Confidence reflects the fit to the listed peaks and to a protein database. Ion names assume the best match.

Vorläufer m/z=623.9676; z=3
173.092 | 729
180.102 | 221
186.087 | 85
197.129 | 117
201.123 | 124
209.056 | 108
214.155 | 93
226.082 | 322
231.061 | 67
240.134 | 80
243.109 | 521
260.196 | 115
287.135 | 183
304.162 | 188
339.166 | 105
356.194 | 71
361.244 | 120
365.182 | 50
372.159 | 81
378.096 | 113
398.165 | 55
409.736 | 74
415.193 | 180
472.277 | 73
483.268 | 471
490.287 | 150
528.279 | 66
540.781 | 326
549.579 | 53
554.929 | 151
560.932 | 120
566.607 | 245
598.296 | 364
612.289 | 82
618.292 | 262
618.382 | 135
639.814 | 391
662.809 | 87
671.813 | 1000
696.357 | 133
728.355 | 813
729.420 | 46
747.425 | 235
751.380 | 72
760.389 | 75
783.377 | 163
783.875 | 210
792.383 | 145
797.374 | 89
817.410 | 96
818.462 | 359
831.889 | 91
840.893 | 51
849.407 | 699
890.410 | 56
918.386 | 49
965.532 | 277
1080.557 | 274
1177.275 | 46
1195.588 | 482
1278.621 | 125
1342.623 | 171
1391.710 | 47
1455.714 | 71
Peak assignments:
  260.196 y2
  361.244 y3
  490.287 y4
  618.382 y5
  747.425 y6
  818.462 y7
  409.736 y7++
  965.532 y8
  483.268 y8++
  1080.557 y9
  540.781 y9++
  1195.588 y10
  598.296 y10++
  1342.623 y11
  671.813 y11++
  1455.714 y12
  728.355 y12++
  792.383 y13++
  849.407 y14++
  566.607 y14+++
  173.092 b2
  287.135 b3
  415.193 b4
  528.279 b5
  472.277 y4-H2O
  729.420 y6-H2O
  1278.621 y11-CH4SO
  639.814 y11-CH4SO++
  662.809 y11-H2O++
  1391.710 y12-CH4SO
  696.357 y12-CH4SO++
  760.389 y13-CH4SO++
  783.377 y13-H2O++
  783.875 y13-NH3++
  817.410 y14-CH4SO++
  840.893 y14-NH3++
  398.165 b4-NH3
  618.292 parent-NH3+++
  186.087 int AN
  231.061 int N(deam)D
  243.109 int NQ
  356.194 int NQL
  378.096 int M(ox)N(deam)D
Possible peptides:
* TANQLM(ox)N(deam)DFAEKETLK (prob. 99%)
Modifications: oxidation on M6 and deamidation on N7; Elemental formula: C79H128N20O30S; Monoisotopic mass: 1868.8826 Da; Precursor error: -0.9 ppm; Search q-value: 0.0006

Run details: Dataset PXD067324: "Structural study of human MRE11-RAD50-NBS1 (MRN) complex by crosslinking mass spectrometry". organism=Homo sapiens. Conditions of this sample: material: purified recombinant MRN complex with ATM and DNA; strain: Expi293F (expression host); treatment: BS3 crosslinking with 80 bp dsDNA, ATP and ATM; extract: in-gel trypsin digest. Digestion was done with trypsin. Which instrument? Orbitrap Exploris 480. Fragment peaks have been charge-reduced to 1+ wherever their charge could be determined.